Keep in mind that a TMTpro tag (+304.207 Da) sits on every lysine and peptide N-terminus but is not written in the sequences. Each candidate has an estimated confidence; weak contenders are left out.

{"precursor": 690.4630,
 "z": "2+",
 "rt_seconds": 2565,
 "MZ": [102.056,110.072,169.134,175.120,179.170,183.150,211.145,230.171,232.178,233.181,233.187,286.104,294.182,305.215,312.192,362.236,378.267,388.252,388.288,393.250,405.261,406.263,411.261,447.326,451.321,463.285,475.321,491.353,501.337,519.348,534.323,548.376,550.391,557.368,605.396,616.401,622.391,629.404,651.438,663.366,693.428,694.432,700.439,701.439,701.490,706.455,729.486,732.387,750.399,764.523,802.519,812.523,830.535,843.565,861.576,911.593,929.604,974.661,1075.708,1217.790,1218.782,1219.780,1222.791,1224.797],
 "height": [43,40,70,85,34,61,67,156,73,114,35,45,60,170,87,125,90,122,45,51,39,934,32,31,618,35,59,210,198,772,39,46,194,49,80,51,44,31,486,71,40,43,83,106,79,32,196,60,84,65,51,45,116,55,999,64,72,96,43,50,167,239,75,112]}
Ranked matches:
1) TIPITVK (near certain)
PTMs: only the fixed ones
Elemental formula: C52[13C]14H116N10[15N]4O16
Monoisotopic mass: 1378.9045 Da
Precursor mass error: +5.0 ppm
Bonds covered: 6 of 6
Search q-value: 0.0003
From protein: Titin (Ttn, A2ASS6)
Taxon: Mus musculus
Order not fixed by the main ion series: none
Peak annotations: 183.150 internal-IP-CO, 211.145 internal-IP, 294.182 internal-PIT-H2O, 305.215 cleaved tag, 312.192 internal-PIT, 378.267 a1, 406.263 b1, 411.261 internal-PITV, 451.321 y1, 491.353 a2, 501.337 b2-H2O, 519.348 b2, 550.391 y2, 616.401 b3, 651.438 y3, 701.490 a4, 729.486 b4, 764.523 y4, 812.523 b5-H2O, 830.535 b5, 843.565 y5-H2O, 861.576 y5, 911.593 b6-H2O, 929.604 b6, 974.661 y6

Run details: Source species: Mus musculus. Recorded for this sample: material: heart tissue; fraction: 31. The digestion used trypsin. Recorded with HCD fragmentation (instrument: Q Exactive HF).